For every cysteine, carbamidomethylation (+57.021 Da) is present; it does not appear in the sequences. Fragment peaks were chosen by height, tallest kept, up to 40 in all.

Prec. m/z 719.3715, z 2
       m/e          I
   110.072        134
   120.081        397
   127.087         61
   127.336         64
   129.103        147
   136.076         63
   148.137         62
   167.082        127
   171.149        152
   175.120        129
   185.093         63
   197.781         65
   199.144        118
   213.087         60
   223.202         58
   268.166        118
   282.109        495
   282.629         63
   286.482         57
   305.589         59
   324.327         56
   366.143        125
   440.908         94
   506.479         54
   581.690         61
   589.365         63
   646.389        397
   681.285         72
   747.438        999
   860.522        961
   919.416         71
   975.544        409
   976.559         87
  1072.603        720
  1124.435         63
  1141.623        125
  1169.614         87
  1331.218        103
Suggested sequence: VVS[Phospho]PDITGLSLTR
How sure: firm, 99%
Formula: C59H105N16O23P | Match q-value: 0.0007 | Source protein: Mothers against decapentaplegic homolog (A0A913X9L3) | Location: 131-143 | Order not fixed by the main ion series: L9-T12
Identified fragments: a(2) (171.149); y(1) (175.120); internal PD-CO (185.093); b(2) (199.144); internal PD (213.087); b(3)-H3PO4 (268.166); b(3) (366.143); y(5) (589.365); y(6) (646.389); y(7) (747.438); y(8) (860.522); y(9) (975.544); y(10) (1072.603); y(11)-H3PO4 (1141.623)

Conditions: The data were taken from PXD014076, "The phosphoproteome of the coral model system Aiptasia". In terms of species, the sample is from Exaiptasia diaphana. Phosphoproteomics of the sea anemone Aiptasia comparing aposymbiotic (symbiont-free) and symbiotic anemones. Conditions of this sample: material: whole anemones; extract: TiO2 phosphopeptide enrichment after high pH fractionation. The protease here was trypsin. Note that fragments of known charge are reported as if singly charged.